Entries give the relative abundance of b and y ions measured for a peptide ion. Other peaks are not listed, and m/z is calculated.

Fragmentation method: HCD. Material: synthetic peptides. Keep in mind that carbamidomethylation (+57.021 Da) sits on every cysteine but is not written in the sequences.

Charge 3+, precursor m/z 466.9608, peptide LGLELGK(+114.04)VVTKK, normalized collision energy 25
147.113,1% "y1"
171.113,7% "b2"
284.197,2% "b3"
376.255,3% "y3"
413.239,2% "b4"
437.279,4% "y7++"
475.324,2% "y4"
493.821,10% "y8++"
558.343,18% "y9++"
574.392,2% "y5"
614.885,29% "y10++"
643.396,100% "y11++"
873.552,4% "y7"
986.636,2% "y8"

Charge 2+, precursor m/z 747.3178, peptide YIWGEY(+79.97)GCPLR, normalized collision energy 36
175.119,41% "y1"
277.155,9% "b2"
385.256,23% "y3"
545.286,10% "y4"
602.308,21% "y5"
609.244,5% "y9++"
845.338,28% "y6"
974.380,14% "y7"
1031.402,100% "y8"
1217.481,44% "y9"

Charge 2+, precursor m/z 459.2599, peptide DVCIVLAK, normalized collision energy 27
147.113,6% "y1"
215.103,21% "b2"
218.150,10% "y2"
331.234,15% "y3"
352.212,23% "y6++"
375.133,10% "b3"
401.746,4% "y7++"
430.302,21% "y4"
488.217,3% "b4"
543.386,24% "y5"
587.286,2% "b5"
703.417,100% "y6"

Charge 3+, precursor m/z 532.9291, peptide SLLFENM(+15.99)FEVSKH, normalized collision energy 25
156.077,11% "y1"
201.123,30% "b2"
284.172,1% "y2"
314.207,7% "b3"
371.204,3% "y3"
470.272,3% "y4"
504.234,6% "y8++"
568.756,15% "y9++"
599.315,2% "y5"
642.290,59% "y10++"
698.832,100% "y11++"
746.383,3% "y6"
1007.461,2% "y8"
1136.504,2% "y9"

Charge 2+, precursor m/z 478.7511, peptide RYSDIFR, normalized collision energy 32
175.119,51% "y1"
320.172,15% "b2"
322.187,27% "y2"
391.695,17% "b6++"
400.701,62% "y6++"
407.204,3% "b3"
435.271,65% "y3"
522.231,100% "b4"
550.298,4% "y4"
635.315,41% "b5"
637.330,20% "y5"
782.383,24% "b6"
800.394,60% "y6"

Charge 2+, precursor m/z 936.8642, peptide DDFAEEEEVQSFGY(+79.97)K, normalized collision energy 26
147.113,21% "y1"
231.061,23% "b2"
378.130,93% "b3"
390.142,24% "y2"
447.164,77% "y3"
449.167,50% "b4"
578.209,20% "b5"
594.232,66% "y4"
681.264,100% "y5"
809.323,29% "y6"
908.391,86% "y7"
965.337,28% "b8"
1037.434,69% "y8"
1166.477,85% "y9"
1295.519,77% "y10"
1424.562,64% "y11"
1495.599,30% "y12"

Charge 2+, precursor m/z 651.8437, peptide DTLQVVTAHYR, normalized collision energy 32
175.119,40% "y1"
217.082,22% "b2"
330.166,13% "b3"
338.182,13% "y2"
458.225,23% "b4"
475.241,11% "y3"
546.278,15% "y4"
557.293,10% "b5"
647.326,52% "y5"
746.394,100% "y6"
845.463,83% "y7"
973.521,45% "y8"
1086.605,5% "y9"

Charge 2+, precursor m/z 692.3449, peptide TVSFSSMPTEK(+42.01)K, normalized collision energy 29
147.113,12% "y1"
201.123,62% "b2"
288.155,29% "b3"
317.218,29% "y2"
435.224,1% "b4"
446.261,6% "y3"
547.309,3% "y4"
644.361,99% "y5"
775.402,19% "y6"
862.434,36% "y7"
949.466,100% "y8"
1096.534,26% "y9"
1183.566,96% "y10"

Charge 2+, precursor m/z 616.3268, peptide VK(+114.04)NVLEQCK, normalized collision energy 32
147.113,22% "y1"
307.143,28% "y2"
339.168,15% "y5++"
342.214,13% "b2"
399.229,4% "b6++"
435.202,13% "y3"
456.257,21% "b3"
543.274,2% "b8++"
555.325,6% "b4"
564.245,27% "y4"
566.793,23% "y8++"
668.409,5% "b5"
677.329,46% "y5"
776.397,29% "y6"
797.452,5% "b6"
890.440,100% "y7"
925.510,3% "b7"
1132.578,9% "y8"

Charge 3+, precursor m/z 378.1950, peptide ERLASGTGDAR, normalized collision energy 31
175.119,15% "y1"
209.606,2% "y4++"
235.640,2% "b4++"
246.156,100% "y2"
260.130,4% "y5++"
286.151,21% "b2"
361.183,20% "y3"
399.235,22% "b3"
418.204,49% "y4"
470.272,30% "b4"
519.252,10% "y5"
557.304,14% "b5"
576.274,9% "y6"
614.326,23% "b6"
663.306,3% "y7"